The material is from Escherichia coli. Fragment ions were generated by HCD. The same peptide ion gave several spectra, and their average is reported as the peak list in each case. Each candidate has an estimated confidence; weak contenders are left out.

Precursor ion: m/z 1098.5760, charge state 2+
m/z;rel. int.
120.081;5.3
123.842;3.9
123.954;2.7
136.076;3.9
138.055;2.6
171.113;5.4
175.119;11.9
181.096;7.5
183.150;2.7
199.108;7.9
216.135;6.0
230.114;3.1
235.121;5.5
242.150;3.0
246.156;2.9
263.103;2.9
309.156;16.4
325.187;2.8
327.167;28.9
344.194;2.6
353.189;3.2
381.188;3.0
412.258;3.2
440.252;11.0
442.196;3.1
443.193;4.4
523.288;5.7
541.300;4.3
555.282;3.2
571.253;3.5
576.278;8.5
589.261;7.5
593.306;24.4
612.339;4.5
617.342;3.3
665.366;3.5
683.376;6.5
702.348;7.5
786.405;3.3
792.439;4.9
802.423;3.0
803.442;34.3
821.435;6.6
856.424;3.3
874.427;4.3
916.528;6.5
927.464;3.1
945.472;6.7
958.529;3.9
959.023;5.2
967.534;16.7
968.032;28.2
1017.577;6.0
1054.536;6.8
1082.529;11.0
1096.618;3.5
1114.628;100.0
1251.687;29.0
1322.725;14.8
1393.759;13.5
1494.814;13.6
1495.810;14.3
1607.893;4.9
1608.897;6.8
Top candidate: FDPTQLTAAHPTLPIPSYAR (prob. 0.99)
Monoisotopic mass: 2195.1375 Da
Share of listed intensity explained: 87%
Backbone bonds with an ion: 12 of 19
Source protein: Endolytic peptidoglycan transglycosylase RlpA (rlpA, P10100)
Residues: 101-120
Protein's organism: Escherichia coli
Residues whose order the peaks leave open: F1-D2, P3-Q5, T7-A8, P14-I15, P16-Y18
Fragment ions: 120.08 imm. F, 136.08 imm. Y, 171.11 internal PT-CO, 175.12 y(1), 181.10 internal PT-H2O, 199.11 internal PT, 230.11 internal TQ, 235.12 internal HP, 242.15 internal QL, 246.16 y(2), 263.10 b(2), 309.16 internal PTQ-H2O, 327.17 internal PTQ, 381.19 internal TAAH, 440.25 internal PTQL, 442.20 internal DPTQ, 443.19 b(4)-H2O, 541.30 internal PTQLT, 571.25 b(5)-H2O, 576.28 y(5)-NH3, 589.26 b(5), 593.31 y(5), 612.34 internal PTQLTA, 617.34 y(11)-H2O++, 702.35 b(6), 802.42 b(15)++, 803.44 y(7), 856.42 b(8)-H2O, 874.43 b(8), 916.53 y(8), 927.46 b(9)-H2O, 945.47 b(9), 958.53 y(18)-H2O++, 959.02 y(18)-NH3++, 967.53 y(18)++, 968.03 y(18)++ M+1, 1017.58 y(9), 1054.54 a(10), 1082.53 b(10), 1096.62 y(10)-H2O, 1114.63 y(10), 1251.69 y(11), 1322.73 y(12), 1494.81 y(14), 1495.81 y(14) M+1, 1607.89 y(15), 1608.90 y(15) M+1